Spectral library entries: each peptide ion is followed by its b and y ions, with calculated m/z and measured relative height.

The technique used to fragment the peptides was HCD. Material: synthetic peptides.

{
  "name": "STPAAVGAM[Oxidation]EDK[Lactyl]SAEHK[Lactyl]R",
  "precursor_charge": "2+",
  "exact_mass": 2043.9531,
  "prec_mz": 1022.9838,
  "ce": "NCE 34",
  "masses": [175.119,189.087,357.177,375.235,428.214,512.294,641.337,667.301,712.374,759.846,799.406,809.380,928.944,999.522,1114.549,1243.591,1390.627,1461.664,1518.685,1617.754,1688.791],
  "heights": [33,8,20,20,30,53,22,58,24,24,45,22,65,80,44,34,19,13,100,25,12],
  "annotation": ["y1","b2","b4","y2","b5","y3","y4","b13^2","y5","y12^2","y6","y13^2","y16^2","y7","y8","y9","y10","y11","y12","y13","y14"]
}

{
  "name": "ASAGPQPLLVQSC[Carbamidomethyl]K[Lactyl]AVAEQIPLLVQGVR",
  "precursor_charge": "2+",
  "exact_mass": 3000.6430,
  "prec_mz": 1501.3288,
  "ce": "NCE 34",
  "masses": [175.119,274.187,287.135,331.209,384.188,459.267,512.246,558.336,609.299,671.420,722.383,784.504,835.467,881.557,934.536,994.641,1062.594,1122.699,1149.626,1251.742,1322.779,1421.848,1492.885,1693.001],
  "heights": [10,1,3,10,2,19,9,14,2,11,8,2,10,100,6,16,2,17,1,16,35,16,15,5],
  "annotation": ["y1","y2","b4","y3","b5","y4","b6","y5","b7","y6","b8","y7","b9","y8","b10","y9","b11","y10","b12","y11","y12","y13","y14","y15"]
}

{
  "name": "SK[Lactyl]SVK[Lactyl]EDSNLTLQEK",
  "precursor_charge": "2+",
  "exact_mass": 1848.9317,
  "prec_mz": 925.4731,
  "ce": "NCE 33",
  "masses": [147.113,276.155,288.155,375.187,404.214,517.298,618.346,731.430,845.473,932.505,1047.532,1176.574,1376.690,1475.759,1562.791],
  "heights": [15,18,100,63,25,36,37,15,10,23,32,44,60,10,38],
  "annotation": ["y1","y2","b2","b3","y3","y4","y5","y6","y7","y8","y9","y10","y11","y12","y13"]
}

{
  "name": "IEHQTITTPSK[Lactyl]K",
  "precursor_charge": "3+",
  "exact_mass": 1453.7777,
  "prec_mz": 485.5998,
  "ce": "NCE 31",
  "masses": [147.113,243.134,266.160,316.684,347.229,361.695,380.193,412.219,434.261,508.251,531.314,609.299,632.361,722.383,733.409],
  "heights": [20,5,44,1,20,2,7,8,21,5,100,37,20,14,22],
  "annotation": ["y1","b2","y4^2","y5^2","y2","b6^2","b3","b7^2","y3","b4","y4","b5","y5","b6","y6"]
}

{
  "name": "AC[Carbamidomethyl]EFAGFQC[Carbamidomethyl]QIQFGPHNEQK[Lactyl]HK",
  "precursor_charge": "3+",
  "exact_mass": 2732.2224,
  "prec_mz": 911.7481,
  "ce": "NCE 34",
  "masses": [147.113,284.172,484.288,545.275,573.786,612.346,636.245,647.320,711.350,741.389,767.892,855.432,992.491,1078.010,1089.544,1146.565,1293.633,1294.066,1421.692,1534.776,1662.835],
  "heights": [12,45,20,5,9,13,8,14,6,19,10,39,16,15,48,100,75,11,30,28,5],
  "annotation": ["y1","y2","y3","y8^2","y9^2","y4","b6","y10^2","y11^2","y5","y12^2","y6","y7","y17^2","y8","y9","y10","b21^2","y11","y12","y13"]
}

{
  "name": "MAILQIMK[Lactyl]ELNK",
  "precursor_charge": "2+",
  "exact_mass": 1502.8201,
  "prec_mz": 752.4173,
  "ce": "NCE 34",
  "masses": [147.113,203.085,261.156,316.169,374.240,429.253,503.282,557.312,670.396,703.398,801.436,834.439,947.523,1075.582,1130.595,1188.666,1301.750,1372.787],
  "heights": [8,100,19,73,17,12,22,9,4,31,3,56,56,45,1,39,8,3],
  "annotation": ["y1","b2","y2","b3","y3","b4","y4","b5","b6","y5","b7","y6","y7","y8","b9","y9","y10","y11"]
}

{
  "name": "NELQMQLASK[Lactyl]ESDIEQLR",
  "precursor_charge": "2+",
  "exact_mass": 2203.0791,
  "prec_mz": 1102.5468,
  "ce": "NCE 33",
  "masses": [175.119,244.093,357.177,416.262,485.235,545.304,608.306,658.388,860.433,860.447,989.490,1189.606,1276.638,1347.675,1460.759,1719.858],
  "heights": [38,86,84,22,19,33,50,46,30,30,20,35,100,91,47,36],
  "annotation": ["y1","b2","b3","y3","b4","y4","b10^2","y5","y14^2","y7","y8","y9","y10","y11","y12","y14"]
}

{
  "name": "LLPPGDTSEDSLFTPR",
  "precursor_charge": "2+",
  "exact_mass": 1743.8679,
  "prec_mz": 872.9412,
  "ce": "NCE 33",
  "masses": [175.119,227.175,272.172,373.219,711.331,720.404,759.857,835.431,964.473,1051.505,1152.553,1267.580,1324.602,1421.654,1518.707],
  "heights": [10,5,3,2,19,9,100,3,3,5,7,3,6,13,4],
  "annotation": ["y1","b2","y2","y3","y13^2","y6","y14^2","y7","y8","y9","y10","y11","y12","y13","y14"]
}

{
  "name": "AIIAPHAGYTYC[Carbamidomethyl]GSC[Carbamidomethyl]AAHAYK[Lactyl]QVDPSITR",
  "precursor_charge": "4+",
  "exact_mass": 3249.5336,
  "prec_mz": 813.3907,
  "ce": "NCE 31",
  "masses": [175.119,185.128,276.167,287.171,298.213,466.302,476.283,498.269,558.306,573.336,603.361,658.298,674.398,688.362,698.323,731.420,743.886,779.405,786.360,787.431,811.858,894.483,951.425,966.965,995.531,1115.605,1158.594,1168.533,1278.669,1441.653,1486.765],
  "heights": [39,29,12,9,7,2,2,7,11,100,3,1,5,28,6,4,5,2,15,23,2,1,3,5,11,4,4,2,7,26,2],
  "annotation": ["y1","b2","y2","y5^2","b3","b5","y4","b10^2","y9^2","y5","b6","b19^3","b7","y6","y18^3","b8","y12^2","y13^2","y20^3","y7","b15^2","b9","b18^2","y17^2","b10","y9","b11","b21^2","y10","y25^2","y12"]
}

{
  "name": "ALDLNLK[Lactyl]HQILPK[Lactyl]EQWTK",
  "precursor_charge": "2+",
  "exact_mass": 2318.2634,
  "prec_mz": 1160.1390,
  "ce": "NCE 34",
  "masses": [147.113,185.128,248.160,300.155,413.239,434.240,527.282,562.298,640.366,691.341,740.401,840.483,891.457,977.541,988.510,1010.565,1101.594,1105.600,1214.678,1218.684,1331.768,1342.737,1479.795,1628.937,1679.911,1757.980,1792.996,1886.038],
  "heights": [14,10,23,44,9,28,22,19,20,19,3,12,7,27,100,2,28,49,16,48,48,9,28,2,8,4,2,2],
  "annotation": ["y1","b2","y2","b3","b4","y3","b5","y4","b6","y5","y11^2","b7","y6","b8","y7","y15^2","y8","b9","y9","b10","b11","y10","y11","b13","y12","b14","y13","b15"]
}